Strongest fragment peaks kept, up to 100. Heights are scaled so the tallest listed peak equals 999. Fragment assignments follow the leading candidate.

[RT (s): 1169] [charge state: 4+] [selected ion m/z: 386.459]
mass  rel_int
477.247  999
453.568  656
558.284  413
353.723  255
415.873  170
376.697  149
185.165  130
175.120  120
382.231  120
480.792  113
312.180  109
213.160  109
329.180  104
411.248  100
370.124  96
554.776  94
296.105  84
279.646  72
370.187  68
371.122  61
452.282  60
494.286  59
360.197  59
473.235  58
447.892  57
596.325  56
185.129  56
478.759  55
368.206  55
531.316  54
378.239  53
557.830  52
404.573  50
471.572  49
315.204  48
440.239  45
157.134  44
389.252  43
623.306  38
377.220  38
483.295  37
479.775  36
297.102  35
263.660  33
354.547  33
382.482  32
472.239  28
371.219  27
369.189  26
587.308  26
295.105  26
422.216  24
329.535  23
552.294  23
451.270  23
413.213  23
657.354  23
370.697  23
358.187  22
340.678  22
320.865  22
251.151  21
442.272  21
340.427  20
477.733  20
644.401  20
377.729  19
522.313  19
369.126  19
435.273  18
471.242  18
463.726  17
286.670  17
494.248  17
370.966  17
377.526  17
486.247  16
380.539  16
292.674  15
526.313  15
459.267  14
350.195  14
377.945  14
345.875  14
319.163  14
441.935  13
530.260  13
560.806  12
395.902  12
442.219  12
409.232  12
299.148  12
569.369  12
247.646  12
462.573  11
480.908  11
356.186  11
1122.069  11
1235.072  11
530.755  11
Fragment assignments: y1 +R (175.120), y2 +H (312.180), y3 +Q (440.239), y4 +F (587.308), y5^2 +Q (358.187), y6^2 +Q (422.216), y7^2 +Q (486.247), y8^2 +H (554.776), y8^3 (370.187), y9^2 +H (623.306), y9^3 (415.873), y10^3 +I (453.568), y10^4 (340.427), y11^3 +A (477.247), b2 +IA (185.129), b4 +IH (435.273), b5^2 +H (286.670), b8^2 +QQQ (478.759), b9^2 +F (552.294), y7-17^2 (477.733), a2 (157.134), internal-IH (251.151), y10^4 isotope (340.678)
Top hit: IAIHHQQQFQHR
Reliability: 99%
Monoisotopic mass: 1541.7964 Da
Backbone bonds with an ion: 11 of 11
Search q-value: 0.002
Protein match: Polyhomeotic-like protein 1 (Phc1, Q64028)
Location: 399-410
Species: Mus musculus
Peptide ends: one end was not made by the enzyme
Stretches of unproven order: none

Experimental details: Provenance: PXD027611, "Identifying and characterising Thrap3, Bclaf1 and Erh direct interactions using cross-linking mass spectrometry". The sample is from Mus musculus. Peptides were produced with trypsin as the protease. Data were collected with CID fragmentation on Orbitrap Fusion Lumos.